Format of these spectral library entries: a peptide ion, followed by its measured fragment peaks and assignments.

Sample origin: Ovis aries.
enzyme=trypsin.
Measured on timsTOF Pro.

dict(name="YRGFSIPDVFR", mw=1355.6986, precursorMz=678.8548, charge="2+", ms2=[(421.256, 100, "y3"), (671.832, 47), (936.471, 44, "b8"), (634.339, 31), (476.245, 27), (566.276, 26), (724.354, 24), (522.583, 23), (371.206, 23), (562.263, 23), (588.809, 23, "y10-17^2"), (671.414, 22), (509.789, 20), (640.811, 19), (929.455, 18), (261.127, 18), (468.735, 18, "b8^2"), (568.308, 18), (595.270, 18), (725.378, 18), (542.691, 17), (1037.564, 17, "y9"), (233.130, 17), (320.172, 17, "b2"), (676.366, 16), (576.253, 16), (597.325, 16, "y10^2"), (960.543, 16), (404.177, 15), (316.174, 15), (484.262, 15), (718.432, 15), (506.276, 15), (466.712, 14), (480.746, 14), (537.102, 14), (600.738, 13), (1182.610, 13, "b10"), (724.390, 13, "b6"), (507.234, 12, "b4-17"), (661.344, 12), (938.465, 12), (499.287, 12), (749.410, 12), (332.954, 12), (492.260, 11), (618.346, 11), (541.280, 11), (1154.603, 11, "a10"), (611.427, 10), (612.292, 10), (372.195, 9), (558.673, 9), (1069.522, 9), (1097.515, 9), (247.107, 9), (341.196, 9), (1039.542, 9), (479.238, 9), (664.854, 9), (747.423, 9), (818.458, 9), (292.129, 8, "int(GFS)"), (362.100, 8)])
Conf.: fairly confident

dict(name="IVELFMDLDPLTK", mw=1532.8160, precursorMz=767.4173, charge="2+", ms2=[(1216.593, 100), (458.301, 73, "y4"), (1216.866, 49), (932.465, 48, "y8"), (342.206, 46, "b3"), (669.390, 34, "y6-17"), (985.033, 33), (509.231, 32), (1216.348, 32), (727.638, 31), (260.106, 30), (1079.547, 30, "y9"), (801.433, 27, "y7"), (1219.326, 26), (999.361, 25), (736.334, 24), (557.339, 24), (553.327, 23), (769.552, 23), (848.463, 23), (1110.237, 23), (906.472, 23), (1111.551, 22), (775.680, 22), (1416.257, 22), (830.508, 22), (816.382, 21), (489.272, 20), (643.292, 20), (662.923, 20), (904.076, 20), (1350.455, 20), (821.379, 19), (835.490, 19), (653.293, 19), (890.688, 19), (604.398, 18), (905.643, 18), (997.467, 18), (889.573, 18), (582.277, 18), (714.399, 18), (727.904, 18), (644.365, 17), (934.486, 17), (1040.047, 17), (1048.122, 17), (623.266, 17), (891.090, 17), (1018.067, 17), (572.816, 16), (976.115, 16), (779.997, 16), (797.491, 16), (374.775, 16), (574.364, 16), (584.273, 16), (746.294, 16), (1215.840, 16), (1321.694, 16, "y11"), (988.498, 15), (1054.611, 15), (573.326, 15, "y5"), (631.709, 15)])
Conf.: confident

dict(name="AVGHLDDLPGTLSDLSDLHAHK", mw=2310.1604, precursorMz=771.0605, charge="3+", ms2=[(821.416, 100, "b8"), (529.769, 50, "b11-18^2"), (1122.558, 48, "y10"), (586.811, 45), (586.815, 45), (745.880, 33, "y14^2"), (920.495, 31, "y8"), (807.407, 30, "y7"), (478.281, 30, "b5"), (765.390, 29, "precursor-17^3"), (524.783, 27), (1014.495, 26, "b20^2"), (365.193, 25, "b4"), (973.990, 25, "y18^2"), (488.241, 23, "b10^2"), (979.493, 21), (492.267, 21, "y4"), (1189.635, 21, "b12"), (714.693, 20), (561.783, 20, "y10^2"), (355.213, 18, "y3"), (1035.526, 18, "y9"), (516.318, 18), (753.394, 17), (765.059, 17, "precursor-18^3"), (976.453, 16), (553.278, 16, "y10-17^2"), (720.377, 16, "y6"), (482.242, 15), (572.311, 14), (586.308, 14, "b12-18^2"), (1059.530, 14), (571.273, 14, "int(PGTLSD)"), (539.269, 14, "b11^2 iso1"), (678.777, 14), (595.313, 13, "b12^2"), (651.321, 13), (720.351, 13), (638.124, 12), (720.382, 12), (917.957, 12), (284.172, 12, "y2"), (696.360, 12), (1076.538, 12, "b11"), (711.457, 12), (1069.778, 12), (679.343, 12), (538.772, 12, "b11^2"), (618.821, 12), (510.782, 11), (575.298, 11, "b6-18"), (629.838, 11), (773.735, 11), (1394.712, 11), (605.350, 11, "y5"), (804.402, 11), (818.077, 11), (606.368, 11), (456.242, 11, "int(PGTLS)"), (1083.533, 11), (695.685, 11), (975.484, 11, "b10"), (1017.504, 11, "y9-18"), (657.094, 10)])
Conf.: confident

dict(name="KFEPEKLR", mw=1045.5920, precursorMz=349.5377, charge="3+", ms2=[(642.393, 100, "y5"), (545.343, 60, "y4"), (416.301, 46, "y3"), (377.720, 24), (303.691, 18), (527.332, 16, "y4-18"), (321.700, 11, "y5^2"), (608.334, 11), (405.210, 11, "b3"), (510.295, 10), (387.197, 10, "b3-18"), (259.144, 10, "b2-17"), (229.153, 9), (224.817, 8), (442.761, 8), (345.199, 8), (288.204, 8, "y2"), (625.372, 8, "y5-17"), (373.204, 8), (388.185, 7, "b3-17"), (528.317, 7, "y4-17"), (337.184, 7), (360.194, 6), (390.193, 6), (468.274, 6), (191.628, 6), (555.320, 6), (258.119, 6), (485.313, 6), (487.304, 6), (611.349, 6), (357.266, 6), (495.291, 6), (371.179, 6), (547.318, 6), (521.260, 6), (368.843, 5), (372.159, 5), (457.254, 5), (359.505, 5), (201.146, 5), (231.147, 5), (511.288, 5), (371.230, 5, "int(EKL)"), (418.301, 5), (606.373, 5), (421.240, 5), (753.417, 5, "y6-18"), (785.438, 5), (388.207, 5), (496.267, 5), (283.141, 5), (290.209, 5), (537.312, 5), (319.180, 4), (613.278, 4), (772.450, 4), (374.178, 4), (363.198, 4), (484.245, 4), (517.249, 4), (277.118, 3, "int(FE)"), (483.481, 3), (771.437, 3, "y6")])
Conf.: confident

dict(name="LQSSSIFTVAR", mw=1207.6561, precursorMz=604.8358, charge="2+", ms2=[(967.522, 100, "y9"), (593.341, 62, "y5"), (706.422, 30, "y6"), (880.492, 25, "y8"), (546.295, 20), (587.828, 18), (329.182, 17, "b3"), (539.790, 16, "y10-17^2"), (793.451, 12, "y7"), (539.288, 12, "y10-18^2"), (1078.557, 11, "y10-17"), (970.546, 10), (540.283, 10), (377.187, 10), (256.129, 9), (225.123, 9, "b2-17"), (530.305, 9), (470.262, 9), (666.344, 9), (807.194, 8), (485.248, 8), (466.259, 8), (698.197, 8), (707.436, 8), (511.192, 8), (596.848, 8), (446.267, 7, "y4"), (577.827, 7), (978.561, 7), (542.854, 7), (229.681, 7), (409.211, 7), (547.230, 6), (547.256, 6), (862.388, 6), (217.146, 6), (353.188, 6), (586.340, 6), (666.315, 6), (355.123, 6), (477.236, 6), (356.182, 6), (559.302, 6), (380.194, 6), (378.179, 6), (346.229, 5), (737.366, 5), (971.735, 5), (373.144, 5), (592.349, 5), (983.555, 5), (302.154, 5), (481.728, 5), (949.509, 5, "y9-18"), (416.242, 5), (493.726, 5), (521.890, 5), (570.254, 5), (746.380, 5, "b7-17"), (1095.573, 5, "y10"), (242.147, 5, "b2"), (397.683, 5), (502.305, 5), (567.257, 5)])
Conf.: confident